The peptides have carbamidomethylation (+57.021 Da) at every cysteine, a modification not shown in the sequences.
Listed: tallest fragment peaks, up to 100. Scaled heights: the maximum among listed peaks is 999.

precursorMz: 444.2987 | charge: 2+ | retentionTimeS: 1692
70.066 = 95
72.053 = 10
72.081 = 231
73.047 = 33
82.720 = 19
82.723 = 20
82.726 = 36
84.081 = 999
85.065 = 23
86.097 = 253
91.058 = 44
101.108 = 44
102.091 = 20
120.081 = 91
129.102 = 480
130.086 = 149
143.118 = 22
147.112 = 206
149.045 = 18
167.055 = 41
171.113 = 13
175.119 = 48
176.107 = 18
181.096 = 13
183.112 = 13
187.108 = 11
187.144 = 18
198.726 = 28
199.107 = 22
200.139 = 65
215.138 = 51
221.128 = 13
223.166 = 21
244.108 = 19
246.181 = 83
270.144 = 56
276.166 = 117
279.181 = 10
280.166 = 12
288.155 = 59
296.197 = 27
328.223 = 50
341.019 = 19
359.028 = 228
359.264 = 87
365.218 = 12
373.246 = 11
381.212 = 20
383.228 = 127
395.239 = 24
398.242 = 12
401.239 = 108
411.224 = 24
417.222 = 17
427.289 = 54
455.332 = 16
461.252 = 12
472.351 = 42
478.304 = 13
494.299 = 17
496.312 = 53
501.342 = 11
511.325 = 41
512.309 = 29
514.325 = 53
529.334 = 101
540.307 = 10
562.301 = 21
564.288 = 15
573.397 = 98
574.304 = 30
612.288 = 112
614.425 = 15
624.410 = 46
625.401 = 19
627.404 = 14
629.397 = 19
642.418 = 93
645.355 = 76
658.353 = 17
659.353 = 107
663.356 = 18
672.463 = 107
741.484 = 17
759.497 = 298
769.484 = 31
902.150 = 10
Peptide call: KSVTILVK
Match probability: 0.99
Molecular formula: C41H78N10O11; Mass error: -2.6 ppm; Bonds covered: 7 of 7; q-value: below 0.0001; Residues the ladder does not order: none
Identified fragments: 72.081 -> immonium V | 84.081 -> immonium K-NH3 | 86.097 -> immonium L/I | 101.108 -> a1 | 129.102 -> y1-H2O | 130.086 -> y1-NH3 | 147.112 -> y1 | 199.107 -> b2-NH3 | 246.181 -> y2 | 270.144 -> internal SVT-H2O | 288.155 -> internal SVT | 328.223 -> y6-NH3²⁺ | 359.264 -> y3 | 398.242 -> b4-H2O | 401.239 -> internal SVTI | 427.289 -> internal VTIL | 472.351 -> y4 | 501.342 -> a5 | 511.325 -> b5-H2O | 512.309 -> b5-NH3 | 529.334 -> b5 | 573.397 -> y5 | 614.425 -> a6 | 624.410 -> b6-H2O | 642.418 -> b6 | 672.463 -> y6 | 741.484 -> b7 | 759.497 -> y7

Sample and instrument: In terms of species, the sample is from Schistosoma mansoni. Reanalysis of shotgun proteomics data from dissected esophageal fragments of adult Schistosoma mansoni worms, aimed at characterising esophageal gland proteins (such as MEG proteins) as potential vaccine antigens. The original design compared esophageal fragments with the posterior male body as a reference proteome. Sample conditions: material: esophageal fragment of adult worm; time: adult, 45 days after mouse infection. enzyme=trypsin. The mass spectrometer used for acquisition was Q Exactive HF.